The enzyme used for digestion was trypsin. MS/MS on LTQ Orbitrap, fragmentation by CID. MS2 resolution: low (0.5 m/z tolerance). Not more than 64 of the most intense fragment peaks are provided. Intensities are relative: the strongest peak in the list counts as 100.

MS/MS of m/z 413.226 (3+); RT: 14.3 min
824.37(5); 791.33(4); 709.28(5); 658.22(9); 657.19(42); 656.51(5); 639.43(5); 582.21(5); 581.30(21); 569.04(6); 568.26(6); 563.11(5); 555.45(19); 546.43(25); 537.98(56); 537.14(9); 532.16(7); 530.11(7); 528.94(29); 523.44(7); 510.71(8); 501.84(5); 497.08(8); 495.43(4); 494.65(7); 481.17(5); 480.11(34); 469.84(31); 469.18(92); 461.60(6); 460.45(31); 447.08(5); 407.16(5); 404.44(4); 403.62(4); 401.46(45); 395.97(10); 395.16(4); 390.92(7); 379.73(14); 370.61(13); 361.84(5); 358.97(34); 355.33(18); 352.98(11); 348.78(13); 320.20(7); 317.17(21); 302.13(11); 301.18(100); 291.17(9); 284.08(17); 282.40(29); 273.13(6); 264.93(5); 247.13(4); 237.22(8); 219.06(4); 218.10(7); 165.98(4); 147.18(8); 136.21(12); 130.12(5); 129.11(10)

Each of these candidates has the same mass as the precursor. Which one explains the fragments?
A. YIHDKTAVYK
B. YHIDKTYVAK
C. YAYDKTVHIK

Final answer: B, YHIDKTYVAK.

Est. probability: 99%
Explained peaks:
147.18 y(1)+
218.10 y(2)+
317.17 y(3)+
480.11 y(4)+
581.30 y(5)+
291.17 y(5)++
709.28 y(6)+
355.33 y(6)++
237.22 y(6)+++
824.37 y(7)+
469.18 y(8)++
537.98 y(9)++
358.97 y(9)+++
301.18 b(2)+
657.19 b(5)+
379.73 b(6)++
510.71 b(8)++
546.43 b(9)++
129.11 y(1)-H2O+
370.61 b(6)-H2O++
273.13 a(2)+
528.94 y(9)-H2O++ or b(4)+
481.17 y(4)+ iso1
582.21 y(5)+ iso1
658.22 b(5)+ iso1